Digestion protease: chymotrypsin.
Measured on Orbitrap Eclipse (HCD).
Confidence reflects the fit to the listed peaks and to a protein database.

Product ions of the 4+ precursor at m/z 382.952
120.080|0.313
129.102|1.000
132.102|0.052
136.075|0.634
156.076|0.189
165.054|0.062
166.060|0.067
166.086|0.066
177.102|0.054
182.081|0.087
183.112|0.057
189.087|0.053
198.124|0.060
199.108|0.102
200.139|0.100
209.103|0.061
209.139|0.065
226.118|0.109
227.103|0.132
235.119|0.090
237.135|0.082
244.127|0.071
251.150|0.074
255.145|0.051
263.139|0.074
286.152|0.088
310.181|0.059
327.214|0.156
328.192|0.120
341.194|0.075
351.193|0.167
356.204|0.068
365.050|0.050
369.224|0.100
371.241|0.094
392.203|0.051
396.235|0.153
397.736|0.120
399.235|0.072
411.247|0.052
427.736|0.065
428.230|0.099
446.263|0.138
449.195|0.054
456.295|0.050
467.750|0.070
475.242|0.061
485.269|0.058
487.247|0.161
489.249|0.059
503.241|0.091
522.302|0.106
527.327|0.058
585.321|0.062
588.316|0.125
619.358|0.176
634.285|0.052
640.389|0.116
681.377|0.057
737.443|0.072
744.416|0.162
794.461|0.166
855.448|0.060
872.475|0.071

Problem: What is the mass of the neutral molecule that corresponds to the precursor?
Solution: M = (m/z − 1.00728) × 4 = 1527.779 Da.

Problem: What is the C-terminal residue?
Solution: Tyrosine (Y)

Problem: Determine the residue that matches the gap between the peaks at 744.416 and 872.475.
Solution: A gap of 128.059 fits glutamine (Q), residue mass 128.059.

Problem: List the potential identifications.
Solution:
  AKSTGDPQGVIRHY (prob. 99%)

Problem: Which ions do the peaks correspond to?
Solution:
y1+ 182.081
y3+ 475.242
y6+ 744.416
y7+ 872.475
y8++ 485.269
b2+ 200.139
y4-NH3++ 286.152
y7-NH3+ 855.448
y7-NH3++ 428.230
b2-NH3+ 183.112
Imm-Y 136.075

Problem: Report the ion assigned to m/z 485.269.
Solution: mz=485.269; ion=y8++; description=the last 8 residues (PQGVIRHY), charge 2+

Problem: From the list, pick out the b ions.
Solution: b2.

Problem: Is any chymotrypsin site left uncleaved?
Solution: It has none.

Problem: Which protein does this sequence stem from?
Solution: Tyrosine-protein kinase BTK (BTK, Q06187), residues 321 to 334.